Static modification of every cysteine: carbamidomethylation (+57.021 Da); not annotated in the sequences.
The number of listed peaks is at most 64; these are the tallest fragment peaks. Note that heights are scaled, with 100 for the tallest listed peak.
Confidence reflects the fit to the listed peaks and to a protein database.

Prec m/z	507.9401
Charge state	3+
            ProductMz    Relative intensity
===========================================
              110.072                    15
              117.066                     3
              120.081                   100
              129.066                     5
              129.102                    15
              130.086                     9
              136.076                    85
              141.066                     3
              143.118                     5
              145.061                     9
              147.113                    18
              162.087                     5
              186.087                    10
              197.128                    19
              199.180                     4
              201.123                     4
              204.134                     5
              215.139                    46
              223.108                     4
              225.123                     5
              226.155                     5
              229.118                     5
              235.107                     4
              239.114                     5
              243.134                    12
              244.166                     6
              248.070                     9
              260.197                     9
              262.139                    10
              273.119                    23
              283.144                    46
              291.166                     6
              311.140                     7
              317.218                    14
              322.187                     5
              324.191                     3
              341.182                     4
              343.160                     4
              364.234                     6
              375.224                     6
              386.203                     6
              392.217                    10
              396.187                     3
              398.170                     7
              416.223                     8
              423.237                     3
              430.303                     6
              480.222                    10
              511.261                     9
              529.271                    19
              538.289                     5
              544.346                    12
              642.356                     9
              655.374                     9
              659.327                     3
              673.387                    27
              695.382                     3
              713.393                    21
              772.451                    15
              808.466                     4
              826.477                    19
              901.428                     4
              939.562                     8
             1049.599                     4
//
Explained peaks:
147.113  y1+
204.134  y2+
291.166  y3+
392.217  y4+
529.271  y5+
642.356  y6+
713.393  y7+
826.477  y8+
939.562  y9+
311.140  b2+
398.170  b3+
129.102  y1-H2O+
130.086  y1-NH3+
511.261  y5-H2O+
695.382  y7-H2O+
808.466  y8-H2O+
283.144  a2+
117.066  int(SG-CO)
145.061  int(SG)
186.087  int(GQ)
239.114  int(HT)
273.119  int(SGQ)
322.187  int(AIH)
386.203  int(SGQL)
423.237  int(AIHT)
110.072  imm(H)
120.081  imm(F)
136.076  imm(Y)
Assignment: FYSGQLLAIHTSGK, probability 99%
Modifications: none
Calculated mass: 1520.7987 Da
Explained intensity: 61%
Backbone bonds with an ion: 11 of 13

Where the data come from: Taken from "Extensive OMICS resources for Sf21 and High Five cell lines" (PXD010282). The study's record names Spodoptera frugiperda and Trichoplusia ni. Sample conditions: strain: Sf21; material: cells; extract: tryptic peptides, high pH reversed-phase prefractionated; method: MaxQuant Andromeda peak list, HCD FTMS. Cleaved with trypsin. Fragment m/z values are singly charged equivalents where a charge could be assigned, and as recorded otherwise.